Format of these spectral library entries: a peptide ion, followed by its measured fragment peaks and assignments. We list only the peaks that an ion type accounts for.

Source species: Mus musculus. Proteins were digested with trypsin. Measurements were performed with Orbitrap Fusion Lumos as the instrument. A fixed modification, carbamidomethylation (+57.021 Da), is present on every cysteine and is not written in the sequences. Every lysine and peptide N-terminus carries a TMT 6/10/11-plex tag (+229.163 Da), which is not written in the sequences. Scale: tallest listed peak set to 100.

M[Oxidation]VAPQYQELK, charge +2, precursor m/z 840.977
(136.076, 4.1) <immonium Y>
(230.171, 100.0) <intact tag>
(358.266, 8.3) <y1-H2O>
(376.277, 45.0) <y1>
(377.207, 4.8) <b1>
(412.277, 11.8) <b2-CH4SO>
(448.280, 2.7) <a2>
(476.275, 4.2) <b2>
(483.314, 12.4) <b3-CH4SO>
(489.362, 14.7) <y2>
(708.426, 2.8) <b5-CH4SO>
(746.463, 3.5) <y4>
(909.528, 5.8) <y5>
(1134.638, 13.4) <y7>
Assignment confidence: almost certain

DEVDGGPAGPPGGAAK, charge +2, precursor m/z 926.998
(230.170, 100.0) <intact tag>
(345.198, 47.0) <b1>
(376.277, 40.1) <y1>
(446.246, 36.4) <a2>
(447.315, 14.1) <y2>
(474.240, 64.5) <b2>
(545.315, 21.7) <a3>
(573.308, 20.4) <b3>
(632.394, 20.4) <y5>
(688.335, 82.1) <b4>
(729.447, 27.5) <y6>
(745.355, 15.9) <b5>
(774.382, 12.7) <a6>
(802.378, 41.5) <b6>
(826.498, 47.1) <y7>
(883.519, 23.0) <y8>
(970.468, 35.4) <b8>
(1027.491, 15.5) <b9>
Assignment confidence: almost certain

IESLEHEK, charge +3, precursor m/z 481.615
(230.171, 74.7) <intact tag>
(239.114, 7.7) <EH-CO internal>
(249.099, 15.4) <EH-H2O internal>
(267.109, 15.6) <EH internal>
(315.260, 17.5) <a1>
(321.693, 30.8) <y3^2>
(343.255, 31.7) <b1>
(376.276, 76.7) <y1>
(377.209, 5.2) <y4-H2O^2>
(444.303, 8.3) <a2>
(469.762, 5.6) <b6^2>
(472.298, 69.7) <b2>
(487.309, 12.1) <y2-H2O>
(505.319, 99.3) <y2>
(531.335, 17.9) <a3>
(541.319, 17.6) <b3-H2O>
(559.330, 100.0) <b3>
(642.378, 28.0) <y3>
(644.419, 23.4) <a4>
(654.403, 10.6) <b4-H2O>
(672.414, 40.8) <b4>
(753.410, 4.9) <y4-H2O>
(771.423, 8.3) <y4>
(773.462, 17.1) <a5>
(801.457, 49.4) <b5>
Assignment confidence: almost certain